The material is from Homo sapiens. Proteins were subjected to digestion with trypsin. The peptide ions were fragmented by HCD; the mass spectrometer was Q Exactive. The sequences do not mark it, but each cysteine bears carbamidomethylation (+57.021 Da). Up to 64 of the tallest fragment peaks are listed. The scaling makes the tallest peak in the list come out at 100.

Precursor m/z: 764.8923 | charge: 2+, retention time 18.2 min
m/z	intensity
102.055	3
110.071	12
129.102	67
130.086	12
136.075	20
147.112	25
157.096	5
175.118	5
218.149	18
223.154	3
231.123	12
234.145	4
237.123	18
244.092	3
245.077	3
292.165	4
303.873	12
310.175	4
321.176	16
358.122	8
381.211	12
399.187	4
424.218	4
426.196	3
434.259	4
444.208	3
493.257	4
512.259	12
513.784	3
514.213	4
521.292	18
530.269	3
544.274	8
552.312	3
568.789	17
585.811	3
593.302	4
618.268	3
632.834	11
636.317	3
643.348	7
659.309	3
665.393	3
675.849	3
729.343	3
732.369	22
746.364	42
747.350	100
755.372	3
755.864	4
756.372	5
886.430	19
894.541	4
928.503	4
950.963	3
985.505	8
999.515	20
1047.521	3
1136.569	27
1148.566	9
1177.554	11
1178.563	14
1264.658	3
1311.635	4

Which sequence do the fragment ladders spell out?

With m/z 764.8923 and charge 2+, the precursor has a neutral mass of 1527.770 Da.

y ions read from the C-terminal end; the starting point is water plus a proton (19.018):
y1 147.112: +128.094 = K
y2 218.149: +71.037 = A
y3 381.211: +163.062 = Y
y4 544.274: +163.063 = Y
y ion 999.515: +455.241 = a stretch that the mass alone does not identify
y ion 1136.569: +137.054 = H
y ion 1264.658: +128.089 = K
MH+ minus the last y ion: 264.12 = a mass that would fit T + Y

Beginning at a proton (1.007), read the b ions from the N-terminus:
b ion 530.269: +529.262 = a stretch that the mass alone does not identify
b ion 643.348: +113.079 = L/I
b ion 886.430: +243.082 = a mass that would fit D + Q, or E + N, or G + W
b ion 985.505: +99.075 = V
b ion 1148.566: +163.061 = Y
b ion 1311.635: +163.069 = Y
Remainder from the last b ion to MH+ minus water: 199.13 = a mass that would fit A + K

Sequence with mass gaps: {264.12}KHL{243.082}VYYAK. Read L as L or I.

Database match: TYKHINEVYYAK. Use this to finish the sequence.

264.12 = TY (calculated 264.111)
243.082 = NE (calculated 243.086)
Its calculated mass is 1527.772 Da, and the precursor gives 1527.770.

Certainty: 0.99
Interpreted peaks:
* 147.112 = y1
* 218.149 = y2
* 381.211 = y3
* 544.274 = y4
* 999.515 = y8
* 1136.569 = y9
* 568.789 = y9^2+
* 1264.658 = y10
* 632.834 = y10^2+
* 530.269 = b4
* 643.348 = b5
* 886.430 = b7
* 985.505 = b8
* 493.257 = b8^2+
* 1148.566 = b9
* 1311.635 = b10
* 129.102 = y1-H2O
* 130.086 = y1-NH3
* 512.259 = b4-H2O
* 237.123 = a2
* 756.372 = precursor-NH3^2+
* 102.055 = immonium E
* 110.071 = immonium H
* 136.075 = immonium Y